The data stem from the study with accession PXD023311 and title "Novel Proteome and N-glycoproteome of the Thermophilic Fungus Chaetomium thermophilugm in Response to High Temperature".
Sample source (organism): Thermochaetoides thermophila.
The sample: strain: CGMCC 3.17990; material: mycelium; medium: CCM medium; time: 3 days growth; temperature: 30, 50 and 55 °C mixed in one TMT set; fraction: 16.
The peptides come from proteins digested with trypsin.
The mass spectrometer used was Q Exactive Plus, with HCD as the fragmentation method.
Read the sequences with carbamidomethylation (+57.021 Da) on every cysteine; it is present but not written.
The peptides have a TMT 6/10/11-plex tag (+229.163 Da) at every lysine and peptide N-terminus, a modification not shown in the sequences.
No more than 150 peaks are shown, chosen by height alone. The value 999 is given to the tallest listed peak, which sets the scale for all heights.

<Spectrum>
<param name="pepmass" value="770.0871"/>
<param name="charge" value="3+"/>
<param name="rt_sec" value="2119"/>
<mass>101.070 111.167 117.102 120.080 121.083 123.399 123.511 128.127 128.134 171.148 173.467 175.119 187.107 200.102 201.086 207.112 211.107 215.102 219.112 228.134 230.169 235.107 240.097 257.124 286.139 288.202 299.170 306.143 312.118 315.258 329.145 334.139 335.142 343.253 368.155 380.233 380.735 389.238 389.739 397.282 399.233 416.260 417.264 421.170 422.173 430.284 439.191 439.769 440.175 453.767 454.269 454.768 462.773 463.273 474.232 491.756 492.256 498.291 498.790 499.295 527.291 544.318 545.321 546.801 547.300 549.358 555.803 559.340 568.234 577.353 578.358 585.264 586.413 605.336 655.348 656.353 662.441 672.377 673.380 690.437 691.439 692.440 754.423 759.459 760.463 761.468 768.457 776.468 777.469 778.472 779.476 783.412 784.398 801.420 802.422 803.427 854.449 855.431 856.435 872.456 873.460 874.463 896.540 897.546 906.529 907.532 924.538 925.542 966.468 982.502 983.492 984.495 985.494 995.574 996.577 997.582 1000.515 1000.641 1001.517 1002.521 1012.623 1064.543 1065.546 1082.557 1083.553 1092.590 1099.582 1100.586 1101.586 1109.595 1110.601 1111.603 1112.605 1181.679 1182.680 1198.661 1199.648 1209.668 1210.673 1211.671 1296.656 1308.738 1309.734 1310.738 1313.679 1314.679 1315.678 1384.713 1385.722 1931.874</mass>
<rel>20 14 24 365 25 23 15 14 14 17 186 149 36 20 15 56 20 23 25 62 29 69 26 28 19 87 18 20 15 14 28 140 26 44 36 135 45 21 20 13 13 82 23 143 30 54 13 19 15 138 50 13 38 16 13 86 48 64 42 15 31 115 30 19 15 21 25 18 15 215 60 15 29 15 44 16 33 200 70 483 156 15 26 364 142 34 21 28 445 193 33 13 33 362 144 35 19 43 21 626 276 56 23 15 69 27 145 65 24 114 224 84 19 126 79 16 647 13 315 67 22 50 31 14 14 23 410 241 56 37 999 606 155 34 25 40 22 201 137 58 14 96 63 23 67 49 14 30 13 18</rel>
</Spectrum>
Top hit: LSFISFADVVQAEQQQLR [0.99]
Elemental formula: C101[13C]4H167N26[15N]O31 | Error: -1.3 ppm | Matched intensity: 86% | Bonds covered: 17 of 17 | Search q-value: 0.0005 | Measured neutral mass: 2307.239 Da
What each peak is: {"101.07": "Q immonium", "120.08": "F immonium", "121.08": "F immonium+i", "128.13": "reporter", "128.13": "reporter", "175.12": "y1", "187.11": "DV-CO internal", "200.10": "QA internal", "201.09": "AE internal", "207.11": "SF-CO internal", "215.10": "DV internal", "219.11": "FA internal", "228.13": "VQ internal", "230.17": "whole tag", "235.11": "SF internal", "257.12": "QQ internal", "286.14": "ADV internal", "288.20": "y2", "299.17": "VQA internal", "306.14": "SFA internal", "315.26": "a1", "329.15": "QAE internal", "334.14": "FAD internal", "335.14": "FAD internal+i", "343.25": "b1", "399.23": "y3-NH3", "416.26": "y3", "417.26": "y3+i", "421.17": "SFAD internal", "422.17": "SFAD internal+i", "430.28": "b2", "491.76": "y8-H2O^2", "492.26": "y8-H2O^2+i", "527.29": "y4-NH3", "544.32": "y4", "545.32": "y4+i", "549.36": "a3", "559.34": "b3-H2O", "577.35": "b3", "578.36": "b3+i", "655.35": "y5-NH3", "656.35": "y5-NH3+i", "662.44": "a4", "672.38": "y5", "673.38": "y5+i", "690.44": "b4", "691.44": "b4+i", "692.44": "b4+2i", "759.46": "b5-H2O", "760.46": "b5-H2O+i", "761.47": "b5-H2O+2i", "777.47": "b5", "778.47": "b5+i", "779.48": "b5+2i", "783.41": "y6-H2O", "784.40": "y6-NH3", "801.42": "y6", "802.42": "y6+i", "803.43": "y6+2i", "854.45": "y7-H2O", "855.43": "y7-NH3", "856.44": "y7-NH3+i", "872.46": "y7", "873.46": "y7+i", "874.46": "y7+2i", "896.54": "a6", "897.55": "a6+i", "906.53": "b6-H2O", "907.53": "b6-H2O+i", "924.54": "b6", "925.54": "b6+i", "982.50": "y8-H2O", "995.57": "b7", "996.58": "b7+i", "997.58": "b7+2i", "1000.52": "y8", "1001.52": "y8+i", "1002.52": "y8+2i", "1082.56": "y9-NH3", "1083.55": "y9-NH3+i", "1092.59": "b8-H2O", "1099.58": "y9", "1100.59": "y9+i", "1101.59": "y9+2i", "1110.60": "b8", "1111.60": "b8+i", "1112.61": "b8+2i", "1181.68": "a9", "1182.68": "a9+i", "1198.66": "y10", "1209.67": "b9", "1210.67": "b9+i", "1211.67": "b9+2i", "1296.66": "y11-NH3", "1308.74": "b10", "1309.73": "b10+i", "1310.74": "b10+2i", "1313.68": "y11", "1314.68": "y11+i", "1315.68": "y11+2i", "1384.71": "y12", "1385.72": "y12+i"}